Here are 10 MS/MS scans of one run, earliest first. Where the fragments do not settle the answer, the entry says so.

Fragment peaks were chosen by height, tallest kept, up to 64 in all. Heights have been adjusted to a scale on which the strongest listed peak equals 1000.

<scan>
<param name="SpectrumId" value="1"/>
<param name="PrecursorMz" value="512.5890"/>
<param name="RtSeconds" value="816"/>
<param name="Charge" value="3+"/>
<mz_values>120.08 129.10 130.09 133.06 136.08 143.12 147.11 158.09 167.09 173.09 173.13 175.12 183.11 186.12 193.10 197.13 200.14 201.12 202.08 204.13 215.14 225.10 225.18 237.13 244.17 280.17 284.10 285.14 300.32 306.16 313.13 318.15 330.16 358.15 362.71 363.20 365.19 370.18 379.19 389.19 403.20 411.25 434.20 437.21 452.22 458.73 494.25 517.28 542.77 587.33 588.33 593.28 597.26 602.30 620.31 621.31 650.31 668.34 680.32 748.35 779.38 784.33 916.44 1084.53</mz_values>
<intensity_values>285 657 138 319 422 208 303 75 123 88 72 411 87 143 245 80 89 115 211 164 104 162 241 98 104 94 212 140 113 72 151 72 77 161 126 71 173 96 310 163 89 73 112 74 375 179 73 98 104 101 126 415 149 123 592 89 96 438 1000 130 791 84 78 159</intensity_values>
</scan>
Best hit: HSNIPAHVSPC[Propionamide]FR
ID confidence: 0.70
Labelled peaks:
mz,ion
120.08,F immonium
158.09,y1-NH3
175.12,y1
202.08,internal SN
225.10,b2
237.13,internal HV
306.16,internal PAH
370.18,b7-H2O^2+
379.19,b7^2+
452.22,b4
458.73,y7^2+
494.25,y8^2+
542.77,y9^2+
593.28,y4
602.30,b6-H2O
620.31,b6
680.32,y5
779.38,y6
916.44,y7
1084.53,y9

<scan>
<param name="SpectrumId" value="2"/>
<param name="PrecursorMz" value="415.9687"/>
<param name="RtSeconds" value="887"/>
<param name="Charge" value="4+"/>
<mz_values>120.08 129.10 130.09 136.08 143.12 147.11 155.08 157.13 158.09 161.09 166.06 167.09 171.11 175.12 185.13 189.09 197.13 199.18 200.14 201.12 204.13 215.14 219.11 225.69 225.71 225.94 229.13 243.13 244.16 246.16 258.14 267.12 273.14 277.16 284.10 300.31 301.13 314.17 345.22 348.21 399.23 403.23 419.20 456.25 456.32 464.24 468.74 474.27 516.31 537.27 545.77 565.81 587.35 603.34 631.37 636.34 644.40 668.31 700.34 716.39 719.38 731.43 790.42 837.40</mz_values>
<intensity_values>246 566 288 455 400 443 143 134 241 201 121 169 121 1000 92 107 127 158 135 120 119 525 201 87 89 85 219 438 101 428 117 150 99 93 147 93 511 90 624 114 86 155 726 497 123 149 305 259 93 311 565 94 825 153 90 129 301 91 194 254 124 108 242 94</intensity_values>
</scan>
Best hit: YHASAIH[Carbamidomethyl]VPGPEVAR
ID confidence: 0.30
Next best: [Carbamidomethyl]-YHASAIHVPGPEVAR (confidence 0.10)
Labelled peaks (top candidate):
mz,ion
136.08,Y immonium
143.12,internal VA-CO
155.08,internal PG
157.13,internal AI-CO
158.09,y1-NH3
171.11,internal VA
175.12,y1
185.13,internal AI
197.13,internal VP
229.13,y2-NH3
246.16,y2
273.14,a2
277.16,y5-H2O^2+
301.13,b2
345.22,y3
419.20,b7^2+
456.25,y4-H2O
468.74,b8^2+
474.27,y4
545.77,b10^2+
636.34,y12-H2O^2+
837.40,b7

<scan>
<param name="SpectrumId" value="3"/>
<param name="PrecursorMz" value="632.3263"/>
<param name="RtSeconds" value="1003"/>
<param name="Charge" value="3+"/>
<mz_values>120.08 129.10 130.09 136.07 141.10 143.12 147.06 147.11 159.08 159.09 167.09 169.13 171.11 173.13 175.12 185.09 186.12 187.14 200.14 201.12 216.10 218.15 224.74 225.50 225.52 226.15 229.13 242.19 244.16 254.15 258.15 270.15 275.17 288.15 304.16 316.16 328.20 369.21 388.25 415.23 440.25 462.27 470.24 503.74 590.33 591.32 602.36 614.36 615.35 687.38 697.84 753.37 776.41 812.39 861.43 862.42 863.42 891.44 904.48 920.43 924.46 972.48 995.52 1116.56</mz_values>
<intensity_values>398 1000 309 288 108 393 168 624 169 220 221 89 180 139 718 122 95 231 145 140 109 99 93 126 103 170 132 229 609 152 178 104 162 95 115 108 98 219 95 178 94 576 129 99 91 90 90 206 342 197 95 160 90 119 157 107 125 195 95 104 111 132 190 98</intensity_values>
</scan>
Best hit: LGTTQSHH[Carbamidomethyl]SLWFAQPK
ID confidence: 0.35
Next best: LGTTQSH[Carbamidomethyl]HSLWFAQPK (confidence 0.35)
Labelled peaks (top candidate):
mz,ion
120.08,F immonium
129.10,y1-H2O
130.09,y1-NH3
143.12,a2
147.11,y1
159.09,W immonium
171.11,b2
226.15,y2-H2O
244.16,y2
254.15,b3-H2O
503.74,b9^2+
590.33,y5
697.84,y11^2+
753.37,b13-H2O^2+
776.41,y6
812.39,y13^2+
891.44,y15^2+

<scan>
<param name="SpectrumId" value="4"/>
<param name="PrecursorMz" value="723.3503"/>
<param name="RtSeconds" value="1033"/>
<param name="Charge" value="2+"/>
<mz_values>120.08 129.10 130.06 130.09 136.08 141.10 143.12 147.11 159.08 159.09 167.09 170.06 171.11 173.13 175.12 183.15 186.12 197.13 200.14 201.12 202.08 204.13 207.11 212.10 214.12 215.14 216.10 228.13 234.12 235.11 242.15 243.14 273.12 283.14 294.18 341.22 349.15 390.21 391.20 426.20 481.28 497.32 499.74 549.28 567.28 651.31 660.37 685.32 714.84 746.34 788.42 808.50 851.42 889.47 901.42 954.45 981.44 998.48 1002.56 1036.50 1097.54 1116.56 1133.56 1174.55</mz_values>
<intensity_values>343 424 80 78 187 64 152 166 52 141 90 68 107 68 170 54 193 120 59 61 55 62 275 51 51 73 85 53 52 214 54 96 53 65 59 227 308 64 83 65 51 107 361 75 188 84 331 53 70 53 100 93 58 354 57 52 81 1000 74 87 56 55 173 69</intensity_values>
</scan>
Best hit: SFNVPTTH[Carbamidomethyl]WSGR
ID confidence: 0.35
Labelled peaks:
mz,ion
120.08,F immonium
159.09,W immonium
175.12,y1
207.11,a2
235.11,b2
349.15,b3
499.74,y8^2+
549.28,y9^2+
901.42,y7
981.44,y8-NH3
998.48,y8
1097.54,y9

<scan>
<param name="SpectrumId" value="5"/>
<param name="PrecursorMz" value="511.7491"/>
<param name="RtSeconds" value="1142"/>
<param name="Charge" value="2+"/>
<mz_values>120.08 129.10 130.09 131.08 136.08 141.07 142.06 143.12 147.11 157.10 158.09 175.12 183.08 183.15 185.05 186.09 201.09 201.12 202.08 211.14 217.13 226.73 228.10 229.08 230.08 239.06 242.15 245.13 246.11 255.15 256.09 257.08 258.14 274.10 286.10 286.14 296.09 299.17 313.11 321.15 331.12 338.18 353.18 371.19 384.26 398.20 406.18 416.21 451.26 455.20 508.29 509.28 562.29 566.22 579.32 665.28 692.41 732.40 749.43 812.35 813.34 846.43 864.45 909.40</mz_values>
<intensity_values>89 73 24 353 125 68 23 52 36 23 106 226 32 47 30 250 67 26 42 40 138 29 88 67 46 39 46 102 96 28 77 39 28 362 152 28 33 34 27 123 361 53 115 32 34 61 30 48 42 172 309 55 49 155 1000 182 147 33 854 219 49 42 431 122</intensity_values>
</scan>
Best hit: IPFVC[Carbamidomethyl]GC[Propionamide]R
ID confidence: 0.75
Labelled peaks:
mz,ion
120.08,F immonium
158.09,y1-NH3
175.12,y1
183.15,a2
211.14,b2
406.18,y3
455.20,y7^2+
566.22,y4
665.28,y5
812.35,y6
909.40,y7

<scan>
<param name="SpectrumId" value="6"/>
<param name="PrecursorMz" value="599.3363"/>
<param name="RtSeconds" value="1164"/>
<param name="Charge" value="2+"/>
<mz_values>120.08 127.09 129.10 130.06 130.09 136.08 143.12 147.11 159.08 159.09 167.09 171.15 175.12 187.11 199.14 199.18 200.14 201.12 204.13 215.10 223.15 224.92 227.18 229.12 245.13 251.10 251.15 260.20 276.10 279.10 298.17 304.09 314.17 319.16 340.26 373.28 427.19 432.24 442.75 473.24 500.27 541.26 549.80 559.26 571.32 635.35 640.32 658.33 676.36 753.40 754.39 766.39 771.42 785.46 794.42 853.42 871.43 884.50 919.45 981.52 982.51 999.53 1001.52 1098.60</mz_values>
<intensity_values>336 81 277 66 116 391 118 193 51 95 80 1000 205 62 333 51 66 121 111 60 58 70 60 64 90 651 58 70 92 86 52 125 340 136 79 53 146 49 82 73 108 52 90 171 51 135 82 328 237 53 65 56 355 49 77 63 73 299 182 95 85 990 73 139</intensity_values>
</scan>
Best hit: VVDLIVH[Carbamidomethyl]MSK
ID confidence: 0.65
Next best: VVDLIVHM[Carbamidomethyl]SK (confidence 0.10)
Labelled peaks (top candidate):
mz,ion
129.10,y1-H2O
130.09,y1-NH3
147.11,y1
171.15,a2
187.11,internal VD-CO
199.14,b2
199.18,internal LI-CO
201.12,internal DL-CO
215.10,internal VD
227.18,internal LI
229.12,internal DL
314.17,b3
442.75,y7^2+
500.27,y8^2+
541.26,y4-H2O
549.80,y9^2+
559.26,y4
640.32,y5-H2O
658.33,y5
754.39,y6-NH3
771.42,y6
884.50,y7
981.52,y8-H2O
982.51,y8-NH3
999.53,y8
1098.60,y9

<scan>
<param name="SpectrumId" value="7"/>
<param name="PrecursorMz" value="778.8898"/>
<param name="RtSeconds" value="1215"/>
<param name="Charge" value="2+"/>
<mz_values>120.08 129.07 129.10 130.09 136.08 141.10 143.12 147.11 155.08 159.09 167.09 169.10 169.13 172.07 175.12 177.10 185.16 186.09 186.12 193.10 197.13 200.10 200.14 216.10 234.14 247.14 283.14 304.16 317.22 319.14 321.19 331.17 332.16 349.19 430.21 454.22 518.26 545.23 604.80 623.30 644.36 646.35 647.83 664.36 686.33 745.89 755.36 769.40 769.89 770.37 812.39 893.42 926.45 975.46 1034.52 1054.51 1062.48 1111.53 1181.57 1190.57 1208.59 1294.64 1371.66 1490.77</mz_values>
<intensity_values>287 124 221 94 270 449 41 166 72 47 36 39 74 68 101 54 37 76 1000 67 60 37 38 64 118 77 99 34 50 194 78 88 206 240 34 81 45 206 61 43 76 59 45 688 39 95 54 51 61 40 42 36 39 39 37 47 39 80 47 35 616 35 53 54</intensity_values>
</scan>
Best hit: [Carbamidomethyl]-KYPGGAFDPLGYSK
ID confidence: 0.85
Elemental formula: C73H105N17O21 | Calculated monoisotopic mass: 1555.7671 Da | Backbone bonds with an ion: 9 of 13
Labelled peaks:
mz,ion
120.08,F immonium
129.07,internal GA
129.10,y1-H2O
130.09,y1-NH3
136.08,Y immonium
147.11,y1
155.08,internal PG
186.09,internal GGA
186.12,b1
234.14,y2
283.14,internal PGGA
321.19,a2
331.17,b2-H2O
332.16,b2-NH3
349.19,b2
430.21,internal PGGAF
454.22,y4
518.26,internal PLGYS
545.23,internal PGGAFD
604.80,y12^2+
646.35,y6-H2O
664.36,y6
686.33,y13^2+
769.89,parent-H2O^2+
770.37,parent-NH3^2+
893.42,b8
926.45,y8
1054.51,y10
1111.53,y11
1190.57,y12-H2O
1208.59,y12
1371.66,y13

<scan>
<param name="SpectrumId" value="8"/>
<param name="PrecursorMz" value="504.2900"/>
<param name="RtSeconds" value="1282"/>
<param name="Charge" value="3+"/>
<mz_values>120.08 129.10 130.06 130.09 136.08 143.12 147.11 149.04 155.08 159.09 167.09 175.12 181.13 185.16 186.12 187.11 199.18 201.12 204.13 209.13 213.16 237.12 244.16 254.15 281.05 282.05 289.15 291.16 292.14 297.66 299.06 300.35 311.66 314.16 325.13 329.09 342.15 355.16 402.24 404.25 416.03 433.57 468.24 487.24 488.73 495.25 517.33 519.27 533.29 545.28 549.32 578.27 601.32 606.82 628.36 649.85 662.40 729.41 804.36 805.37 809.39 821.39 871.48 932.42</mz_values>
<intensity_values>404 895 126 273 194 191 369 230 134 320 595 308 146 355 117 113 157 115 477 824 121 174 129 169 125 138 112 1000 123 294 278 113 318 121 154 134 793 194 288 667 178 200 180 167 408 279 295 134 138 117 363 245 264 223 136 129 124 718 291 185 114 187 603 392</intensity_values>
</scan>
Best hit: LVPGWTKPIC[Propionamide]IGR
ID confidence: 0.40
Labelled peaks:
mz,ion
159.09,W immonium
175.12,y1
185.16,a2
213.16,b2
433.57,y11^3+
519.27,y4
601.32,y10^2+
649.85,y11^2+
729.41,y6

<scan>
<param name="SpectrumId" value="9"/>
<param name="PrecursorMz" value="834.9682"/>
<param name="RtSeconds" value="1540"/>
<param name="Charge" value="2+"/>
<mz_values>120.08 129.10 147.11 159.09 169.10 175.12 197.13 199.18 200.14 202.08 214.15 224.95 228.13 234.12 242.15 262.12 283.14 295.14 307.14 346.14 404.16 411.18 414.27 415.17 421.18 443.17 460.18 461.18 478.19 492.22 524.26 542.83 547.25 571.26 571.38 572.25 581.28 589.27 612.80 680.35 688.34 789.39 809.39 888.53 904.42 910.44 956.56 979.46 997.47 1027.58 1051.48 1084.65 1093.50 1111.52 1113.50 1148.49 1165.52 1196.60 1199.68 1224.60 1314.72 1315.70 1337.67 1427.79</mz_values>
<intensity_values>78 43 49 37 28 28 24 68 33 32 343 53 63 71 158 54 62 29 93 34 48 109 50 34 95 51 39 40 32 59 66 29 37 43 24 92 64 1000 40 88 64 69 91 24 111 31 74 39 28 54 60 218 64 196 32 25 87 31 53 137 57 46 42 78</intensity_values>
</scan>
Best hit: [Carbamidomethyl]-ALLDDPVFRPLVEK
ID confidence: 0.40
Labelled peaks:
mz,ion
120.08,F immonium
129.10,y1-H2O
147.11,y1
214.15,a2
242.15,b2
542.83,y9^2+
888.53,y7
1084.65,y9
1199.68,y10
1314.72,y11
1427.79,y12

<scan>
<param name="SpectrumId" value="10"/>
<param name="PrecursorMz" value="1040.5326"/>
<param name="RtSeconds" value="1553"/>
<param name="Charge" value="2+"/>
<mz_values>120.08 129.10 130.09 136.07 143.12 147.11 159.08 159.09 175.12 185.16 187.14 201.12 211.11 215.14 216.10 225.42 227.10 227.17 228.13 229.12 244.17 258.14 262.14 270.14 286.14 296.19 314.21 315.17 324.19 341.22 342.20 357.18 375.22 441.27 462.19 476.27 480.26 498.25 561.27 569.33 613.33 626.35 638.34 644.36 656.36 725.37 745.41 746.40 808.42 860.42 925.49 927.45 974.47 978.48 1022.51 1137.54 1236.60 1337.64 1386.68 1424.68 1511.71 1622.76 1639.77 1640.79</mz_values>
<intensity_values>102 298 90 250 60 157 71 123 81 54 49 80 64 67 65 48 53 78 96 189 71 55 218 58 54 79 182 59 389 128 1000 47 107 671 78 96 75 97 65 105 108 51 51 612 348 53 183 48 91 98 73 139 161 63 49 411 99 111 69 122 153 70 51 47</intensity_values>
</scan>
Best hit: [Formyl]-VTIVQSSTVYNDTPATIDK
ID confidence: 0.45
Next best: [Formyl]-VTIVQSSTVYNDTPATLDK (confidence 0.45)
Labelled peaks (top candidate):
mz,ion
129.10,y1-H2O
130.09,y1-NH3
136.07,Y immonium
147.11,y1
187.14,internal TI-CO
201.12,a2
211.11,b2-H2O
215.14,internal TI
216.10,internal QS
228.13,internal VQ
229.12,b2
262.14,y2
270.14,internal TPA
314.21,a3
315.17,internal VQS
324.19,b3-H2O
341.22,internal IVQ
342.20,b3
375.22,y3
441.27,b4
476.27,y4
498.25,internal PATID
569.33,b5
626.35,y6-H2O
638.34,b6-H2O
644.36,y6
656.36,b6
725.37,b7-H2O
745.41,y7
860.42,y8
925.49,b9-H2O
974.47,y9
1137.54,y10
1236.60,y11
1337.64,y12
1424.68,y13
1511.71,y14
1622.76,y15-NH3
1639.77,y15

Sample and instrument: Sample species: Arabidopsis thaliana. Protease used: trypsin. How were the spectra acquired? On LTQ, using HCD.